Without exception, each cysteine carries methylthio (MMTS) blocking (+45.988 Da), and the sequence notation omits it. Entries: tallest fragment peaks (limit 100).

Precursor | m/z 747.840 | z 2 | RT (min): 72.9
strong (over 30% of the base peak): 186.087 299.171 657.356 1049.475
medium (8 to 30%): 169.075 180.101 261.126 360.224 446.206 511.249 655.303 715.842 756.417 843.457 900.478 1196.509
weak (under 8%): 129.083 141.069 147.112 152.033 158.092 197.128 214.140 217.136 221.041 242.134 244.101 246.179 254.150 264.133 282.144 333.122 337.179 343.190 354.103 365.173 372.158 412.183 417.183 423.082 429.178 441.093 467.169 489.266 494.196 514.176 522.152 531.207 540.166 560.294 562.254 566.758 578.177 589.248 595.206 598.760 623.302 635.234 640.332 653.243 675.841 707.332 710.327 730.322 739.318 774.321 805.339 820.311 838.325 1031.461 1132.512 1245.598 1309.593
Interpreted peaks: 147.112 = y1, 246.179 = y2, 360.224 = y3, 489.266 = y4, 657.356 = y6, 843.457 = y8, 900.478 = y9, 1049.475 = y10, 1196.509 = y11, 598.760 = y11²⁺, 1309.593 = y12, 655.303 = y12²⁺, 186.087 = b2, 299.171 = b3, 446.206 = b4, 595.206 = b5, 838.325 = b8, 640.332 = y6-NH3, 1031.461 = y10-H2O, 1132.512 = y11-CH4SO, 566.758 = y11-CH4SO²⁺, 1245.598 = y12-CH4SO, 623.302 = y12-CH4SO²⁺, 710.327 = y13-H2O²⁺, 282.144 = b3-NH3, 429.178 = b4-NH3, 531.207 = b5-CH4SO, 578.177 = b5-NH3, 820.311 = b8-H2O, 158.092 = a2, 715.842 = precursor-CH4SO²⁺, 197.128 = int VP, 261.126 = int LM[+15.9949], 412.183 = int PAEN, 441.093 = int M[+15.9949]CGS, 511.249 = int PAENV
ID: GQLM[+15.9949]CGSVPAENVK
Confidence: 99%
Theoretical neutral mass: 1493.6677 Da | Matched intensity: 78% | Bond coverage: 10 of 13 | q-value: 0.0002 | Source protein: Transthyretin-like family protein (HPBE_LOCUS4537, A0A183FDZ7) | Location: 32-45 | Taxon: Heligmosomoides polygyrus

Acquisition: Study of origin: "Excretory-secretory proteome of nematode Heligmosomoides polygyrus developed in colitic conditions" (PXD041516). The specimen is from Heligmosomoides polygyrus bakeri. L4 larvae collected 6 days post infection, cultured in vitro by sex; excretory-secretory proteins trypsin digested; LC-MS/MS on LTQ Orbitrap Elite (HCD); Mascot search against NCBInr Nematoda. Proteins were digested with trypsin. The data come from LTQ Orbitrap Elite.